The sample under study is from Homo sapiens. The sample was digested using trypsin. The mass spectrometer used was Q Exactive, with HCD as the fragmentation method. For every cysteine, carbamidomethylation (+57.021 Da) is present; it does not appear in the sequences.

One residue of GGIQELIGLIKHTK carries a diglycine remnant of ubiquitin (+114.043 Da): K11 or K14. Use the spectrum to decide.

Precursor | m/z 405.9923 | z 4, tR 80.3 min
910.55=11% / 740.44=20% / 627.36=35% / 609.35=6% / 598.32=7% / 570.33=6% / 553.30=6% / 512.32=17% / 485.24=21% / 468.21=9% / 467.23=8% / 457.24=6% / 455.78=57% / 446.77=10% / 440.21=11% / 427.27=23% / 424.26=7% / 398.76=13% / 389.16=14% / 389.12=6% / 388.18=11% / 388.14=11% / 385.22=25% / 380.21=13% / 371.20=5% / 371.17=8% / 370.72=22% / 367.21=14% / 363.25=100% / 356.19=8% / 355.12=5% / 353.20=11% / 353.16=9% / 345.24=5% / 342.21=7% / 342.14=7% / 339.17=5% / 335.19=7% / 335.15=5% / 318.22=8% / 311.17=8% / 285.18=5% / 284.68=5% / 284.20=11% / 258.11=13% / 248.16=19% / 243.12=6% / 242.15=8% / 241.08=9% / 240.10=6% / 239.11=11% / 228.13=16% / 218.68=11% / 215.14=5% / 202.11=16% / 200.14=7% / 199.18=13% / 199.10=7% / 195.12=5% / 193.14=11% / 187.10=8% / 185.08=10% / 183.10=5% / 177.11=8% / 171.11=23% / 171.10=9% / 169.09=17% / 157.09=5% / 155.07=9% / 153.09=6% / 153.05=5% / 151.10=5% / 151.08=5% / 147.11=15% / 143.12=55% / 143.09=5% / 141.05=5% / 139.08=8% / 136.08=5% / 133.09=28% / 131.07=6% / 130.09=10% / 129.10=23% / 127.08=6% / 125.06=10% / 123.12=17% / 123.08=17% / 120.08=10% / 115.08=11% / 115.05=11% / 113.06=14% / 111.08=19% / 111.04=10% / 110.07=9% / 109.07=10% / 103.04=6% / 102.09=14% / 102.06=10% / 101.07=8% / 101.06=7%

Evidence: y1 at 147.11, y2 at 248.16 and y3 at 385.22. Fits K11. Does not fit K14. The residue carrying it is K11: GGIQELIGLIK[GG]HTK.

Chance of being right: 99%
Marked peaks: y1 (147.11); y2 (248.16); y3 (385.22); y4 (627.36); y5 (740.44); y5(2+) (370.72); y6(2+) (427.27); y7 (910.55); y7(2+) (455.78); y8(2+) (512.32); b2 (115.05); b3 (228.13); b4 (356.19); b5 (485.24); b6 (598.32); y1-18 (129.10); y1-17 (130.09); y3-18 (367.21); y4-18 (609.35); y7-18(2+) (446.77); b4-17 (339.17); b5-18 (467.23); b5-17 (468.21); a3 (200.14); a5 (457.24); int(LIG) (284.20); int(IQE) (371.20); immonium Q (101.07); immonium E (102.06); immonium H (110.07)